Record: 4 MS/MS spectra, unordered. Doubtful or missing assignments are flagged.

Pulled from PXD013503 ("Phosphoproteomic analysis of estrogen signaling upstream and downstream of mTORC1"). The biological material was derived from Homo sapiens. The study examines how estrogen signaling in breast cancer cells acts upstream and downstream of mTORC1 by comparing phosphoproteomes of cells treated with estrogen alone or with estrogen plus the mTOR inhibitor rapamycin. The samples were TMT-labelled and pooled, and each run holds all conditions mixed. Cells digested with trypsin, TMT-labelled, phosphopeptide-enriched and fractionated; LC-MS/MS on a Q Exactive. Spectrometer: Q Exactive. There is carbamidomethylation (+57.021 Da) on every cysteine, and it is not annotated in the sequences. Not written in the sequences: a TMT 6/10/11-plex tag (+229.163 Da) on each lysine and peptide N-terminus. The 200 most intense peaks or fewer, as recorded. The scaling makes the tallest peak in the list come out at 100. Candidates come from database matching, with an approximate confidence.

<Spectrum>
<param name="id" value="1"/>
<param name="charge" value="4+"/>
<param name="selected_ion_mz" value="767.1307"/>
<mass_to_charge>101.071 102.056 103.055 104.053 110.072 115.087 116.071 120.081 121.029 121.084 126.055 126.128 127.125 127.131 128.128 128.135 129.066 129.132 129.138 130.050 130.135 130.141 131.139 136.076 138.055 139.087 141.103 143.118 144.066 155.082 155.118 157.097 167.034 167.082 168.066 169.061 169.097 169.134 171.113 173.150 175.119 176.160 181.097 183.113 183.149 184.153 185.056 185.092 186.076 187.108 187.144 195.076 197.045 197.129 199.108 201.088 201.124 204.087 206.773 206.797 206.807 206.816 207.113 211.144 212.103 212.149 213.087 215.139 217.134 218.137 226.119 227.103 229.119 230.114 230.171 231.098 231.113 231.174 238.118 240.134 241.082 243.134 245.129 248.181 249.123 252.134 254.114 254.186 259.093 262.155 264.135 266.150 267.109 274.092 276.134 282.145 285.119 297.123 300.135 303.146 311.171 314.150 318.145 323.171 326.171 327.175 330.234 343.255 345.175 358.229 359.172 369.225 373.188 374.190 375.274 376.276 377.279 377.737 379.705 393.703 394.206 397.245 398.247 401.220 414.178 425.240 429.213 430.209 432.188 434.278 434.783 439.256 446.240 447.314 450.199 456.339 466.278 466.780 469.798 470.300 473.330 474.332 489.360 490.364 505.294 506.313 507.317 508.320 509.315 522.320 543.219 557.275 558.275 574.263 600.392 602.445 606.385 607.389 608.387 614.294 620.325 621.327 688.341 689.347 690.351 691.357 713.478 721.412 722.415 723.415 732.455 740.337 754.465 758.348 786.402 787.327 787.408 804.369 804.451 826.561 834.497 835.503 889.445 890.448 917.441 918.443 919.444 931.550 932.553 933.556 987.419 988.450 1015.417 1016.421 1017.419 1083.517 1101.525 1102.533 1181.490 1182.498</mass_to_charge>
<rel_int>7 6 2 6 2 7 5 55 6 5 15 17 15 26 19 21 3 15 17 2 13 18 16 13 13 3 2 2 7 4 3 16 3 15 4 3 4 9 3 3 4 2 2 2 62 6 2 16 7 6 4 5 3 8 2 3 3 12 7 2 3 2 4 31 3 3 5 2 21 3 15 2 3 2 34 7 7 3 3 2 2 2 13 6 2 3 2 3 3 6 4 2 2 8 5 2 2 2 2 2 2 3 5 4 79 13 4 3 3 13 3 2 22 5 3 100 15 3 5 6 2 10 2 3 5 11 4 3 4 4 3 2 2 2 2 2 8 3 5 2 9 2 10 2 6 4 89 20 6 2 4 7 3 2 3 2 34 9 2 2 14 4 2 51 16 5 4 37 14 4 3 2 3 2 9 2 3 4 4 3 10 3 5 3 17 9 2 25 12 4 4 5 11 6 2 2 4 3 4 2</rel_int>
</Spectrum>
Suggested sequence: QFDS(ph)PMPSPFQGGSFTLPLDVMK at M+1, 99%
Molecular formula: C131[13C]8H213N28[15N]2O41PS2
Calculated monoisotopic mass: 3063.4893 Da
From protein: Microtubule-associated protein 2 (MAP2, P11137)
Species: Homo sapiens
Observed mass: 3064.494 Da (M+1 peak)
Residues the ladder does not order: P5-M6, P7-L17
Annotated peaks:
m/z 101.071: immonium Q
m/z 104.053: immonium M
m/z 120.081: immonium F
m/z 121.084: immonium F 13C
m/z 126.128: reporter
m/z 127.125: reporter
m/z 127.131: reporter
m/z 128.128: reporter
m/z 128.135: reporter
m/z 129.132: reporter
m/z 129.138: reporter
m/z 130.135: reporter
m/z 130.141: reporter
m/z 131.139: reporter
m/z 157.097: internal-PS-28
m/z 167.082: internal-PS-18
m/z 183.149: internal-LP-28
m/z 184.153: internal-LP-28 13C
m/z 185.092: internal-PS
m/z 187.144: internal-TL-28
m/z 197.129: internal-TL-18
m/z 201.124: internal-LD-28
m/z 211.144: internal-LP
m/z 212.149: internal-LP 13C
m/z 215.139: internal-TL
m/z 217.134: internal-PF-28
m/z 218.137: internal-PF-28 13C
m/z 229.119: internal-LD
m/z 230.171: whole tag
m/z 231.113: internal-VM
m/z 231.174: whole tag 13C
m/z 245.129: internal-PF
m/z 249.123: internal-FT
m/z 264.135: internal-PSP-18
m/z 276.134: internal-FQ
m/z 282.145: internal-PSP
m/z 326.171: internal-PLD
m/z 327.175: internal-PLD 13C
m/z 330.234: a1
m/z 358.229: b1
m/z 373.188: internal-PFQ
m/z 374.190: internal-PFQ 13C
m/z 376.276: y1
m/z 377.279: y1 13C
m/z 425.240: internal-PLDV
m/z 429.213: internal-PSPF
m/z 430.209: internal-PFQG
m/z 439.256: internal-LPLD
m/z 466.278: y6(2+)
m/z 466.780: y6(2+) 13C
m/z 505.294: b2
m/z 507.317: y2
m/z 508.320: y2 13C
m/z 509.315: y2 13C2
m/z 557.275: internal-PSPFQ
m/z 558.275: internal-PSPFQ 13C
m/z 574.263: internal-PFQGGS
m/z 606.385: y3
m/z 607.389: y3 13C
m/z 608.387: y3 13C2
m/z 614.294: internal-PSPFQG
m/z 620.325: b3
m/z 621.327: b3 13C
m/z 689.347: b4-98
m/z 690.351: b4-98 13C
m/z 691.357: b4-98 13C2
m/z 721.412: y4
m/z 722.415: y4 13C
m/z 723.415: y4 13C2
m/z 786.402: b5-98
m/z 787.327: b4
m/z 787.408: b5-98 13C
m/z 834.497: y5
m/z 835.503: y5 13C
m/z 917.441: b6-98
m/z 918.443: b6-98 13C
m/z 919.444: b6-98 13C2
m/z 931.550: y6
m/z 932.553: y6 13C
m/z 933.556: y6 13C2
m/z 987.419: a6
m/z 1015.417: b6
m/z 1016.421: b6 13C
m/z 1017.419: b6 13C2
m/z 1101.525: b8-98
m/z 1102.533: b8-98 13C
m/z 1181.490: b8-18
m/z 1182.498: b8-18 13C

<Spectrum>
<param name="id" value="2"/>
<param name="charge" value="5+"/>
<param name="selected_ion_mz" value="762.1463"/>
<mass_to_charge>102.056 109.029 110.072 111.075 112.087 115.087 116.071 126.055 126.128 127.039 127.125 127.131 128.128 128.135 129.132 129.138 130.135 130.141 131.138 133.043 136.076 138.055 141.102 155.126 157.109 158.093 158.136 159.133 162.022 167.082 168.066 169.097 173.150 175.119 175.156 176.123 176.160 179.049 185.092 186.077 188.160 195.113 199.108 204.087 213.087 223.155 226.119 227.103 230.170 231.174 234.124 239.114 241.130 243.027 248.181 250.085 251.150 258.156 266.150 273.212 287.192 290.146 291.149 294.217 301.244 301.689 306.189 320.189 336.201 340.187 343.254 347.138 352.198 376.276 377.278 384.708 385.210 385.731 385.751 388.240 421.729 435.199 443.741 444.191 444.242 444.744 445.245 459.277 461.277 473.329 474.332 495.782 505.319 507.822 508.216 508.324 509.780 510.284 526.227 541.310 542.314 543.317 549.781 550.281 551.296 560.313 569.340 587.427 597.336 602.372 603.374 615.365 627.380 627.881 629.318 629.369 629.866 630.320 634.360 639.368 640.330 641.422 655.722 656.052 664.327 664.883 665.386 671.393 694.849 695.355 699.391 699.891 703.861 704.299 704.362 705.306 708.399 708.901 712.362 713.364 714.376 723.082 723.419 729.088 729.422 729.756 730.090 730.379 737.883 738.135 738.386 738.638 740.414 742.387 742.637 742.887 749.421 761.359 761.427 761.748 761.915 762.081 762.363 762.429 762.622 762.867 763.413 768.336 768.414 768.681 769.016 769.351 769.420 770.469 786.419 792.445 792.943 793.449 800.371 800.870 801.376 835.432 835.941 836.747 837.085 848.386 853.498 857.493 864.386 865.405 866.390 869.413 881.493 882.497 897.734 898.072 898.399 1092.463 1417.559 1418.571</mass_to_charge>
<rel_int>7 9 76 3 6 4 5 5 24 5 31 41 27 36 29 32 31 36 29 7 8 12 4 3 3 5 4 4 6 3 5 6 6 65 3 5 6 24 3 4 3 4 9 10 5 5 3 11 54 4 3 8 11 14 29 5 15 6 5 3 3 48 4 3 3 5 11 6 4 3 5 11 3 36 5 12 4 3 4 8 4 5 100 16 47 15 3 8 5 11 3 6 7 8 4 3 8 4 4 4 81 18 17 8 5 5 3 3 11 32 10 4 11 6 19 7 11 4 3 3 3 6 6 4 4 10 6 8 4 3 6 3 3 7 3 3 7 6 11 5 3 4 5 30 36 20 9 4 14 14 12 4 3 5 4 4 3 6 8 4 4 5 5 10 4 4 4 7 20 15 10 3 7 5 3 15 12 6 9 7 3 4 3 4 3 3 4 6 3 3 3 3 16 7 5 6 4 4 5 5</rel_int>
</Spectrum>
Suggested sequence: unknown
Observed mass: 3805.695 Da

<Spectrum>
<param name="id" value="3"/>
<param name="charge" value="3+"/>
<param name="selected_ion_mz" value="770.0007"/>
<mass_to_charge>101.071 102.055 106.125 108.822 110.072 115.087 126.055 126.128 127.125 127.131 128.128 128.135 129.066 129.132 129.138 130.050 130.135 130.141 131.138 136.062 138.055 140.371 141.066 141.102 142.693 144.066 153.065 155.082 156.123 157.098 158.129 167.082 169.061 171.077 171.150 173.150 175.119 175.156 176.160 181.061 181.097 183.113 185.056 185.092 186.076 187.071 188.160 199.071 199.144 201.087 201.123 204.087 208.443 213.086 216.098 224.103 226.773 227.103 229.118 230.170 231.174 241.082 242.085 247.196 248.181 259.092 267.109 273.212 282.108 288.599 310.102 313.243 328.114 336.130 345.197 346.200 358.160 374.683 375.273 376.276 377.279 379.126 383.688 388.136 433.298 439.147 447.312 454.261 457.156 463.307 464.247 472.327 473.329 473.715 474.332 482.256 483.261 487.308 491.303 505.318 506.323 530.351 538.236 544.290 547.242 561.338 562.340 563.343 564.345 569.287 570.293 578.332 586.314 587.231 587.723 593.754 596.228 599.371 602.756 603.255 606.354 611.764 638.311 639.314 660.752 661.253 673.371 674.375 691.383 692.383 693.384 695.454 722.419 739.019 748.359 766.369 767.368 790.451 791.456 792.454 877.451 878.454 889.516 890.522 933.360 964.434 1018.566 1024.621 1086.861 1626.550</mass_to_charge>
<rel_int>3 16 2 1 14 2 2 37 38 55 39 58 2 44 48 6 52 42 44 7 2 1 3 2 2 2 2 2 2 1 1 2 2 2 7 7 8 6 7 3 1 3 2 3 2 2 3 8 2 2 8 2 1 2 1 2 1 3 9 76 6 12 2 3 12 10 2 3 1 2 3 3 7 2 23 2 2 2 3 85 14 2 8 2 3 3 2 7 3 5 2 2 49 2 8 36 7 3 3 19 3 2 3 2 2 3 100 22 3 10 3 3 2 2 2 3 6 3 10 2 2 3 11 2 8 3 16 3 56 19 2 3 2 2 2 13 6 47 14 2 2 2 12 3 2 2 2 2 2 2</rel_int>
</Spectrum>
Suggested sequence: no reliable match
Observed mass: 2306.980 Da

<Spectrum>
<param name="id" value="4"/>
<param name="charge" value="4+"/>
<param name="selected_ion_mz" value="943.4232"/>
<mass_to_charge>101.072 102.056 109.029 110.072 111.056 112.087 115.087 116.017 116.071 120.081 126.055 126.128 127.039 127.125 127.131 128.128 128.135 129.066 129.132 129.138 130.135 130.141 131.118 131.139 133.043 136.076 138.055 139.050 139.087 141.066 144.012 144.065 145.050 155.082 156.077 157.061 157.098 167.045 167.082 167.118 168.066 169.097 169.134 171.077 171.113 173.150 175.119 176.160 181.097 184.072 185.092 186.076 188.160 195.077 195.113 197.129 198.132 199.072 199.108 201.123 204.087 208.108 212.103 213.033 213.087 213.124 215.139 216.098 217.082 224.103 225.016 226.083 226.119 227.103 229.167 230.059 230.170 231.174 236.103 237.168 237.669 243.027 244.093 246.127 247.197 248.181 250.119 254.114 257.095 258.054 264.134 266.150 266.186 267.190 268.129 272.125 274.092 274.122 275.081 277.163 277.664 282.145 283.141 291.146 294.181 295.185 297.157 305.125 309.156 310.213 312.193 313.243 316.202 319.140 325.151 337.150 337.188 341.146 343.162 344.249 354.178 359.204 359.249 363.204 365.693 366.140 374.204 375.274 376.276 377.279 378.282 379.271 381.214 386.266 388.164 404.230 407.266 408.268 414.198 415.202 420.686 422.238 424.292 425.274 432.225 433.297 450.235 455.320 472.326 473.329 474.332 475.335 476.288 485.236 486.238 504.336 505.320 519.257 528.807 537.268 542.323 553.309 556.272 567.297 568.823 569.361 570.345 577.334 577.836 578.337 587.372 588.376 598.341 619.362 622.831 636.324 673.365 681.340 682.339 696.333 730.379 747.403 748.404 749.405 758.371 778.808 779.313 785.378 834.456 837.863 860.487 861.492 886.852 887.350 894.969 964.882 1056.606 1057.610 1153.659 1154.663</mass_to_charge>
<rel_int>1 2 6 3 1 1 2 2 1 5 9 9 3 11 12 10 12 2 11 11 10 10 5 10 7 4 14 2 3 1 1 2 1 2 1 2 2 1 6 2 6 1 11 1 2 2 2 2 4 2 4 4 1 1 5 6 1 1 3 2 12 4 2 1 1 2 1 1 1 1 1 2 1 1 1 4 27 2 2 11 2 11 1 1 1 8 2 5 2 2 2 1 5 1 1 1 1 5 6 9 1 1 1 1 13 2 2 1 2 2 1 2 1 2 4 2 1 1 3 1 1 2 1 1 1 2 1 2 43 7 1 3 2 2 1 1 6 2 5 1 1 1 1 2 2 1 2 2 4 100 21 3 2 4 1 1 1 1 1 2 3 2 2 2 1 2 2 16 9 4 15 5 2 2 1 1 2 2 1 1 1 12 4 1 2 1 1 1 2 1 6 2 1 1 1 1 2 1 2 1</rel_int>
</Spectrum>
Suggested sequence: unassigned
Observed mass: 3769.664 Da